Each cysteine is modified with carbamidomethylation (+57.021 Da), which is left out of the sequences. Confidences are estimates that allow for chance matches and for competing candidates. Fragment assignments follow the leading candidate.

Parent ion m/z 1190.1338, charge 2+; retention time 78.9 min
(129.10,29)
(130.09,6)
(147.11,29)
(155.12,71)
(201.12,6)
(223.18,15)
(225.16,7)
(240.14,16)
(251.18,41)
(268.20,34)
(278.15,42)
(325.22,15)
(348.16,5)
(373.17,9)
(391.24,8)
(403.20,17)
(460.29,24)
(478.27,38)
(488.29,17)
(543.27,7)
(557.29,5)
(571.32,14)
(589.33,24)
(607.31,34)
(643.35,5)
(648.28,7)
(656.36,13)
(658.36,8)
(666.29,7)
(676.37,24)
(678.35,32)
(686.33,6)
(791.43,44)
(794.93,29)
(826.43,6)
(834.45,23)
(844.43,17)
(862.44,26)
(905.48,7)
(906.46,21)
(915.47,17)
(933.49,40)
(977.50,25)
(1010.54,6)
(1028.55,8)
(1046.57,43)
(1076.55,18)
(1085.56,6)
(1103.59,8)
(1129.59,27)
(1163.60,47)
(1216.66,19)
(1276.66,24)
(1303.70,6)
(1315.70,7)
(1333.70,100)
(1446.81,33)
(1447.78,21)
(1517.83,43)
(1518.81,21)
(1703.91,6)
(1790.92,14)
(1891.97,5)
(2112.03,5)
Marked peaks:
129.10  y1-H2O
130.09  y1-NH3
147.11  y1
201.12  LS internal
251.18  b2-NH3
268.20  b2
278.15  y2
325.22  b3
373.17  SVAD internal
391.24  y3
460.29  a4
478.27  y4
488.29  b4
571.32  b5-H2O
589.33  b5
607.31  y5
643.35  b12-H2O++
658.36  b6-H2O
676.37  b6
678.35  y6
791.43  y7
794.93  b15++
834.45  a7
844.43  b7-H2O
862.44  b7
905.48  a8
906.46  y8
915.47  b8-H2O
933.49  b8
977.50  y9
1028.55  b9-H2O
1046.57  b9
1076.55  y10
1085.56  b10-H2O
1103.59  b10
1163.60  y11
1216.66  b11
1276.66  y12
1303.70  b12
1315.70  y13-H2O
1333.70  y13
1446.81  y14
1517.83  y15
1703.91  y16
1790.92  y17
1891.97  y18
2112.03  y20
Assignment: [+26.0157]-LKGYTSWAIGLSVADLAESIMK - 90%
Modifications: an acetaldehyde adduct on the N-terminus | Monoisotopic mass: 2378.2556 Da | Error: -1.1 ppm | Cleavages seen: 20 of 21 | From protein: L-lactate dehydrogenase A chain (LDHA, P00338) | Position in protein: 244-265 | Neutral mass: 2378.253 Da | Order not shown by the fragments: L1-K2

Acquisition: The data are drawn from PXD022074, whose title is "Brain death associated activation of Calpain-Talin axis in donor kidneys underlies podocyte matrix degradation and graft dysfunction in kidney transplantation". Source species: Homo sapiens. Recorded for this sample: run type: fraction series; material: kidney cortex biopsy, pooled; fraction: gel slice 17. Cleaved with trypsin. The data come from Q Exactive HF.